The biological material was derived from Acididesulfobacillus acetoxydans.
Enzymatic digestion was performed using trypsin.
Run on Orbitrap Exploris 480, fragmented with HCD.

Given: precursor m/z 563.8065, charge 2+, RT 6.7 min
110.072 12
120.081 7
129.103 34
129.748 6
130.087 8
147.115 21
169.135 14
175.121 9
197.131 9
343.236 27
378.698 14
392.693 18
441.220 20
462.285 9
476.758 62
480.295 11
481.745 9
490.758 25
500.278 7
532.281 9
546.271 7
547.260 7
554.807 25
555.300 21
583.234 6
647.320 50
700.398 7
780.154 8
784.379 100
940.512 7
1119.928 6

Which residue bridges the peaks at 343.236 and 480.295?
The observed gap, 137.059, agrees with the residue mass of histidine (H), 137.059.

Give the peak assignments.
110.072 H immonium; 120.081 F immonium; 129.103 y1-18; 130.087 y1-17; 147.115 y1; 169.135 int. PV-28; 197.131 int. PV; 343.236 y3; 392.693 b6^2+; 441.220 b7^2+; 462.285 y4-18; 480.295 y4; 481.745 b8-18^2+; 490.758 b8^2+; 554.807 parent-18^2+; 647.320 b5; 784.379 b6

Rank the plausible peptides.
FLRDDHPVK, 0.99

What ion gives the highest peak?
mz=784.379; ion=b6; description=the first 6 residues (FLRDDH), charge 1+

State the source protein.
RNA polymerase sigma factor (DEACI_2546, A0A8S0XC67), residues 102 to 110.

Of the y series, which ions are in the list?
y1, y3 and y4.